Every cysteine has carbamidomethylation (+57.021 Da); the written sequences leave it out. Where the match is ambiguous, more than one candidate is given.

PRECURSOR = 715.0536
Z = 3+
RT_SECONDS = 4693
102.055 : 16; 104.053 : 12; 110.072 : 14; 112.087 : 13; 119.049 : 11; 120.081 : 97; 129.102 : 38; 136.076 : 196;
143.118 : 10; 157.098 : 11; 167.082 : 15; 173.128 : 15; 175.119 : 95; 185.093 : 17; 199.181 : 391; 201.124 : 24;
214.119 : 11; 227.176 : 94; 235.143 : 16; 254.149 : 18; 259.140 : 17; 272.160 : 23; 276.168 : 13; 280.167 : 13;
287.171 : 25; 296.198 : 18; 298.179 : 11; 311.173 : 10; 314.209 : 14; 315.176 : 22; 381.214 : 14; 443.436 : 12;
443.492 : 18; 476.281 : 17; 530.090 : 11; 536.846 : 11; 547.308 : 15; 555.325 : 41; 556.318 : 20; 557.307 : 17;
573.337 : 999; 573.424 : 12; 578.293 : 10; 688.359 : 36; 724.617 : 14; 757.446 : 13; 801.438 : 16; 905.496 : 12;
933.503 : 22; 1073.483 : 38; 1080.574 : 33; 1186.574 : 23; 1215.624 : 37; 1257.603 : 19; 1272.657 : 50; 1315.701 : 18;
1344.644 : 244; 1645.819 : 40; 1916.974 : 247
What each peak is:
112.087  R-NH3 immonium
120.081  F immonium
136.076  Y immonium
157.098  internal PS-CO
167.082  internal PS-H2O
173.128  internal IS-CO
175.119  y1
185.093  internal PS
199.181  a2
201.124  internal IS
227.176  b2
254.149  internal ISA-H2O
259.140  y2-NH3
272.160  internal ISA
276.168  y2
280.167  internal PSI-H2O
287.171  y5++
296.198  b3-H2O
298.179  internal PSI
314.209  b3
476.281  y4
555.325  y5-H2O
573.337  y5
688.359  y6
801.438  y7
933.503  b9
1080.574  b10
1344.644  y11-NH3
1645.819  y14
1916.974  y17
Putative peptide: LISALGINEFYVLDPSITR plus a sodium ion in place of a proton (+21.982 Da), site not determined
Match confidence: 90%
Source protein: Histidine--tRNA ligase (hisS, A0AAE6M688)
Observed mass: 2142.139 Da

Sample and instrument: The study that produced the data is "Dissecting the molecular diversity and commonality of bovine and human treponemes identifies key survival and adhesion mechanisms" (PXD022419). Comparative genomics of bovine digital dermatitis treponemes, human treponemes and a bovine gastrointestinal treponeme, supported by shotgun proteomics of the sequenced strains grown in routine culture. Proteomes were used to confirm expression of genes unique to bovine strains, such as the phosphate utilisation cluster and the mannuronic acid sugar pathway. The sample: material: cell pellet. The peptides come from proteins digested with trypsin. MS instrument: Q Exactive.